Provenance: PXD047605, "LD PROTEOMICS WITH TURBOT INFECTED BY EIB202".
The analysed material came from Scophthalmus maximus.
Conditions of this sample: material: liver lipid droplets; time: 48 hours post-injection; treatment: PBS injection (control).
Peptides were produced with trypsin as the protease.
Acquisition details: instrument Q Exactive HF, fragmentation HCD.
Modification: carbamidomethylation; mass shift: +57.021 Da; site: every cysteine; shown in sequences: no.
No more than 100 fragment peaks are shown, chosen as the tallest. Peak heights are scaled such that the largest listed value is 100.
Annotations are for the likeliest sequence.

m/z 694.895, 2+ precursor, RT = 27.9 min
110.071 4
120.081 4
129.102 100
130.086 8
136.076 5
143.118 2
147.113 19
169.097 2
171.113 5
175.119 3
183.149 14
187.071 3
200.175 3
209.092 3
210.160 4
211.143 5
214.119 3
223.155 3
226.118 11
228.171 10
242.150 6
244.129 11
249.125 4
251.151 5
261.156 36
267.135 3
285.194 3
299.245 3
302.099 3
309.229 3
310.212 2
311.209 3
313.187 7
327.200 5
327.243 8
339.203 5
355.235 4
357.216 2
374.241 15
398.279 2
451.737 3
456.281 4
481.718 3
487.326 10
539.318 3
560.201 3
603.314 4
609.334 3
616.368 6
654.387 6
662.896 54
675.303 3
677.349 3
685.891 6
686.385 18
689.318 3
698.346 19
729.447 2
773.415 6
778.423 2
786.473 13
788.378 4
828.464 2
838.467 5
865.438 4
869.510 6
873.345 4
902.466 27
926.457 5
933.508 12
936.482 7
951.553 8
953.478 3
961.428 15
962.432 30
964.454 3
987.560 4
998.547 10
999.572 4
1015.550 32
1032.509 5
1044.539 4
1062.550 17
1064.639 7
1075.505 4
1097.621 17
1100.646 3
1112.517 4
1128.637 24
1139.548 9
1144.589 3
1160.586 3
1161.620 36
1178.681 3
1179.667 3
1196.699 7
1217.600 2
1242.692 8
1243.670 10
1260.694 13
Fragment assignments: 129.10 [y1-H2O], 130.09 [y1-NH3], 143.12 [internal GL-CO], 147.11 [y1], 171.11 [internal GL], 200.18 [a2], 210.16 [b2-H2O], 211.14 [b2-NH3], 228.17 [b2], 244.13 [y2-NH3], 261.16 [y2], 299.25 [a3], 309.23 [b3-H2O], 310.21 [b3-NH3], 327.24 [b3], 357.22 [y3-NH3], 374.24 [y3], 451.74 [b8++], 456.28 [b4], 487.33 [y4], 539.32 [b5-CH4SO], 603.31 [b5], 616.37 [y5], 662.90 [precursor-CH4SO++], 685.89 [precursor-H2O++], 686.39 [precursor-NH3++], 729.45 [y6], 786.47 [y7], 838.47 [b8-CH4SO], 869.51 [y8-CH4SO], 902.47 [b8], 933.51 [y8], 951.55 [b9-CH4SO], 987.56 [a9], 998.55 [y9-CH4SO], 1015.55 [b9], 1044.54 [y9-H2O], 1062.55 [y9], 1064.64 [b10-CH4SO], 1097.62 [y10-CH4SO], 1100.65 [a10], 1128.64 [b10], 1144.59 [y10-NH3], 1161.62 [y10], 1178.68 [b11-CH4SO], 1243.67 [y11-NH3], 1260.69 [y11]
Candidate sequences:
  KVVEM[+15.9949]GLEILNK (prob. 0.99)
Formula: C61H109N15O19S
Theoretical neutral mass: 1387.7745 Da
Share of listed intensity explained: 68%
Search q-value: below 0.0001
Precursor neutral mass: 1387.775 Da
Stretches of unproven order: none